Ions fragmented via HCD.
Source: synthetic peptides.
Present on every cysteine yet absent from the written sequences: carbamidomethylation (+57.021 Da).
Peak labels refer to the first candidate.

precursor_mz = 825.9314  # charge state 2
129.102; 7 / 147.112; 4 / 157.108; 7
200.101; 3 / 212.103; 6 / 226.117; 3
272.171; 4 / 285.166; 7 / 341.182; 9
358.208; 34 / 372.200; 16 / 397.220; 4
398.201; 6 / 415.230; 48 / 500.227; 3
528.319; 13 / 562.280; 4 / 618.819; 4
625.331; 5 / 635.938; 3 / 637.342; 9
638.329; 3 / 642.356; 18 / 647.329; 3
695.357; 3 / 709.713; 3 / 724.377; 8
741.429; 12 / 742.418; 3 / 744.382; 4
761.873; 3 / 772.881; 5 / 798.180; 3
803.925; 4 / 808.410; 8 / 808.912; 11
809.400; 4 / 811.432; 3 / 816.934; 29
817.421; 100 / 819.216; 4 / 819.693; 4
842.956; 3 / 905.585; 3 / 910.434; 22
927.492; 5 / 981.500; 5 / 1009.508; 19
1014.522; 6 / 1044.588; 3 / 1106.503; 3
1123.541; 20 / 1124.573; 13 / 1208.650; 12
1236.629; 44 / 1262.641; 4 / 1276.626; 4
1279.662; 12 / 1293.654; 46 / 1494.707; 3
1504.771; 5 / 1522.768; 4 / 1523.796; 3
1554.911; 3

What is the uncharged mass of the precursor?
1649.848 Da [(m/z − 1.00728) × 2].

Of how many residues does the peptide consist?
It contains 16 residues.

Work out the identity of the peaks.
147.112 y_1+, 358.208 y_3+, 415.230 y_4+, 528.319 y_5+, 642.356 y_6+, 741.429 y_7+, 927.492 y_9+, 1014.522 y_10+, 1279.662 y_13+, 285.166 b_2+, 372.200 b_3+, 637.342 b_6+, 724.377 b_7+, 910.434 b_9+, 1009.508 b_10+, 1123.541 b_11+, 562.280 b_11++, 1236.629 b_12+, 618.819 b_12++, 1293.654 b_13+, 647.329 b_13++, 1504.771 b_15+, 129.102 y_1-H2O+, 341.182 y_3-NH3+, 397.220 y_4-H2O+, 398.201 y_4-NH3+, 625.331 y_6-NH3+, 1262.641 y_13-NH3+, 1276.626 b_13-NH3+, 638.329 b_13-H2O++, 816.934 precursor-H2O++, 817.421 precursor-NH3++, 212.103 int PN

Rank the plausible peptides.
RQSPPASGEVNLGPNK [99%]

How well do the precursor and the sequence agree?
-0.2 ppm, based on a calculated m/z of 825.9315.

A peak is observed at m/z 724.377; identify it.
The peak at m/z 724.377 is the ion b_7+, which here means the first 7 residues (RQSPPAS), charge 1+.

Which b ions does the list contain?
b2, b3, b6, b7, b9, b10, b11, b12, b13 and b15.

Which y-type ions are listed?
y1, y3, y4, y5, y6, y7, y9, y10 and y13.